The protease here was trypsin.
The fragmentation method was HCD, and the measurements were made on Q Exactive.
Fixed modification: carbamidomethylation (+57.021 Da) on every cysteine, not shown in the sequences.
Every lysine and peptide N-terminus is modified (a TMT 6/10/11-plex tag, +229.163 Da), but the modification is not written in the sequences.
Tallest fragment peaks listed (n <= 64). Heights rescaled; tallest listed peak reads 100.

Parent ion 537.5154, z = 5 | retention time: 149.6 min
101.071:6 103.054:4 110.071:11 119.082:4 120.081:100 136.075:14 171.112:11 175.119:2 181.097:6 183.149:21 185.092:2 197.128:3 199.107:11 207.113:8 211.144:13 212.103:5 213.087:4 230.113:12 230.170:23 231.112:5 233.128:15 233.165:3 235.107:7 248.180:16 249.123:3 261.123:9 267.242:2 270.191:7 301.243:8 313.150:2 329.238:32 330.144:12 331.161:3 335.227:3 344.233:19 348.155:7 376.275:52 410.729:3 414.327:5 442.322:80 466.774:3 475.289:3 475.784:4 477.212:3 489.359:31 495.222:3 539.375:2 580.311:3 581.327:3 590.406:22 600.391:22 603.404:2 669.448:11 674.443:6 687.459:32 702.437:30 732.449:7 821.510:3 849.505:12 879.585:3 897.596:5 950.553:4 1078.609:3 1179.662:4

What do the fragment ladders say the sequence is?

The neutral mass calculated from the precursor m/z 537.5154 and charge 5+ is 2682.541 Da.

y fragments, read from the C-terminus, starting with one water and one proton (19.018):
y1 376.275: +357.257 = K(+229.16)
y2 489.359: +113.084 = L/I
y3 590.406: +101.047 = T
y4 687.459: +97.053 = P
y6 897.596: +210.137 = a gap consistent with L/I + P
Remainder from the last y ion to MH+: 1785.95 = a gap, not read here

b-ion ladder, read starting at the N-terminus, from a single proton (1.007):
b1 329.238: +328.231 = V with the terminal +229.16
b2 442.322: +113.084 = L/I
b3 539.375: +97.053 = P
b4 702.437: +163.062 = Y
b5 849.505: +147.068 = F
b6 950.553: +101.048 = T
b7 1078.609: +128.056 = Q
b8 1179.662: +101.053 = T

Joining the ladders at b 1179.662 and y 897.596: 607.30 = a gap, not read here

So far the sequence reads VLPYFTQT{607.30}{210.137}PTLK, with masses in place of the unread parts. L stands for leucine or isoleucine, which have the same mass.

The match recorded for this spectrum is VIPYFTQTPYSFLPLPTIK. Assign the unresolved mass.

PYSFL weighs 607.301, for the gap of 607.30.
PL weighs 210.137, for the gap of 210.137.
Peptide mass: 2682.544 Da (calculated).

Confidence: near certain
Peak assignments:
376.275  y1
489.359  y2
590.406  y3
687.459  y4
344.233  y4^2
897.596  y6
329.238  b1
442.322  b2
539.375  b3
702.437  b4
849.505  b5
950.553  b6
1078.609  b7
1179.662  b8
669.448  y4-18
335.227  y4-18^2
879.585  y6-18
301.243  a1
414.327  a2
674.443  a4
821.510  a5
171.112  internal-TP-28
181.097  internal-TP-18
183.149  internal-IP-28
199.107  internal-TP
207.113  internal-SF-28
211.144  internal-IP
212.103  internal-TQ-18
230.113  internal-TQ
231.112  internal-FT-18
233.128  internal-PY-28
235.107  internal-SF
249.123  internal-FT
261.123  internal-PY
313.150  internal-TQT-18
330.144  internal-PYS-18
331.161  internal-TQT
348.155  internal-PYS
495.222  internal-PYSF
101.071  imm. Q
120.081  imm. F
136.075  imm. Y
230.170  tag ion